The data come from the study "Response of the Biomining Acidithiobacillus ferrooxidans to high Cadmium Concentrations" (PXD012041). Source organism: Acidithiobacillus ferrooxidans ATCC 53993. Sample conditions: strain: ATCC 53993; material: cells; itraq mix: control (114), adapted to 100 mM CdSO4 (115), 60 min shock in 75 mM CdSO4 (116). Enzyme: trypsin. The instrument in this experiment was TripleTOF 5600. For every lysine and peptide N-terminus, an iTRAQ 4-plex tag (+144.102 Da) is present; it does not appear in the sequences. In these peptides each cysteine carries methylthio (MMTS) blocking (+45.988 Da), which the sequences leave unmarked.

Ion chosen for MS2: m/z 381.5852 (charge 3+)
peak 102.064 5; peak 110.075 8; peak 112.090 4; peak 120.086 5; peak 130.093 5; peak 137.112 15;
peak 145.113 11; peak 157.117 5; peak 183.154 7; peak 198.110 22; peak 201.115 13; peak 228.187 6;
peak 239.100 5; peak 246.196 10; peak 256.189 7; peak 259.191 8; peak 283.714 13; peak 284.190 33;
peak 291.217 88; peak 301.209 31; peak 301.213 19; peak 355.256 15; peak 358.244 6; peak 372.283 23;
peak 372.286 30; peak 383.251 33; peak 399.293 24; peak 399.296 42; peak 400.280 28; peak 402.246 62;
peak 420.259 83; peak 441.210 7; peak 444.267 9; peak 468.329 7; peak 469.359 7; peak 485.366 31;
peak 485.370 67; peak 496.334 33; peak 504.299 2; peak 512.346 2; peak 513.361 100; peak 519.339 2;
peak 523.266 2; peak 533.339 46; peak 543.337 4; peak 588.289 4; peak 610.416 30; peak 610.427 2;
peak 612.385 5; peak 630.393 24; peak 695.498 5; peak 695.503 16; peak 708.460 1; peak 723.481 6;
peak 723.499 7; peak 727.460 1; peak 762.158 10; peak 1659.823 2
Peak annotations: 291.22 = y1+; 301.21 = b1+; 372.28 = a2+; 383.25 = b2-NH3+; 400.28 = b2+; 402.25 = y2-H2O+; 420.26 = y2+; 485.37 = a3+; 496.33 = b3-NH3+; 513.36 = b3+; 533.34 = y3+; 610.42 = b4+; 612.39 = y4-H2O+; 630.39 = y4+; 695.50 = a5+; 723.50 = b5+
Putative peptide: RVLPLEK (confident)
PTMs: only the fixed ones | Formula: C47[13C]6H95N13[15N]2O12 | Monoisotopic mass: 1141.7427 Da | Error: -7.8 ppm | Bond coverage: 6 of 6 | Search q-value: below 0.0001 | Neutral mass: 1141.734 Da | Residues the ladder does not order: none